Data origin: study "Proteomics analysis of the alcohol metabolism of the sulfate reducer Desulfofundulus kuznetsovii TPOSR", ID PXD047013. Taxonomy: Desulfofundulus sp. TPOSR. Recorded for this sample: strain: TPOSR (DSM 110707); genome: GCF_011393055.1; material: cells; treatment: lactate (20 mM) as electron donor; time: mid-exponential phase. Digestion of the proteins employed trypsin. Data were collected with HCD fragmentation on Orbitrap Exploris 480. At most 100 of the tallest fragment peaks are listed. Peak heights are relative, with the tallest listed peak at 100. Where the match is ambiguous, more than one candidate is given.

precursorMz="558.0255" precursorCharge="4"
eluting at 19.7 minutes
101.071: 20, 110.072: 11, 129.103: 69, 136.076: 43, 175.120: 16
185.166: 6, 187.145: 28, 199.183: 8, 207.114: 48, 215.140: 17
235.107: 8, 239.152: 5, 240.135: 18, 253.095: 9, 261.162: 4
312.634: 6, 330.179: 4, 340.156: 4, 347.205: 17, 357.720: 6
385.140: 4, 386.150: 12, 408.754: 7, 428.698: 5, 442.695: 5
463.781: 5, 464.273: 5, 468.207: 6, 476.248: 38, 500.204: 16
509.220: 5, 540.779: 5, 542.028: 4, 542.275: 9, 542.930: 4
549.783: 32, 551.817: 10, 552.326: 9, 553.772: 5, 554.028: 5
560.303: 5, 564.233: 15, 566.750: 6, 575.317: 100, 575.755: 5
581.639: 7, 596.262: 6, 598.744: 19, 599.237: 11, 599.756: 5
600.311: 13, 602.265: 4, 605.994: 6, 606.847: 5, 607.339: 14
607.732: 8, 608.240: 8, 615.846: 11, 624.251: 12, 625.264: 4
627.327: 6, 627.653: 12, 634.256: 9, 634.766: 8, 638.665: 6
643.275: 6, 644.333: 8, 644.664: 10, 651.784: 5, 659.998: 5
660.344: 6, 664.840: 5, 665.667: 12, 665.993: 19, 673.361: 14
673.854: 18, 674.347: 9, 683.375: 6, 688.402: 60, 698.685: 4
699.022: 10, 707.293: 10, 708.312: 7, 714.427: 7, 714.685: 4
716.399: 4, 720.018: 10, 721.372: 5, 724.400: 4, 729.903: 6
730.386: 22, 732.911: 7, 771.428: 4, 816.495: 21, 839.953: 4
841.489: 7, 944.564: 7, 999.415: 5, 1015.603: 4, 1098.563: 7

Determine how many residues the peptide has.
Peptide length = 19 residues.

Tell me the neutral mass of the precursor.
From (m/z − 1.00728) × 4 we get 2228.073 Da.

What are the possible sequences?
AYDHHM(+15.99)LDQSAQKIVETAR
Probability: 99%
Next best: none

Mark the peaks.
575.32 [y5+], 688.40 [y6+], 207.11 [a2+], 136.08 [immonium Y], 476.25 [y4+], 816.50 [y7+], 101.07 [immonium Q], 598.74 [b10-H2O++], 347.21 [y3+], 175.12 [y1+], 500.20 [b8++], 564.23 [b9++], 607.34 [y11-NH3++], 673.36 [y12++], 624.25 [b5+], 386.15 [b6++], 665.67 [y17+++], 599.24 [b10-NH3++], 110.07 [immonium H], 615.85 [y11++], 720.02 [y18+++], 551.82 [y10++], 707.29 [b12++], 634.26 [b11-H2O++], 253.10 [int. DH], 542.28 [parent-CH4SO++++ 13C], 634.77 [b11-NH3++], 235.11 [b2+], 581.64 [y15+++], 408.75 [y7++], 944.56 [y8+], 596.26 [a5+], 643.28 [b11++], 729.90 [y13++], 312.63 [b5++], 627.33 [y16+++], 554.03 [parent-NH3++++ 13C], 464.27 [y8-NH3++], 606.85 [y11-H2O++], 999.42 [b8+], 553.77 [parent-NH3++++], 664.84 [y12-NH3++], 463.78 [y8-H2O++], 442.70 [b7++], 542.03 [parent-CH4SO++++], 1015.60 [y9+], 330.18 [y3-NH3+]

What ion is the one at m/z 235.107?
The peak at m/z 235.107 is b2+: the first 2 residues (AY), charge 1+.

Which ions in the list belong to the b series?
b2, b5, b6, b7, b8, b9, b11 and b12.

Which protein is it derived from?
Small ribosomal subunit protein uS10 (rpsJ, A0A1M6G7F8, Desulfofundulus thermosubterraneus), residues 12 to 30.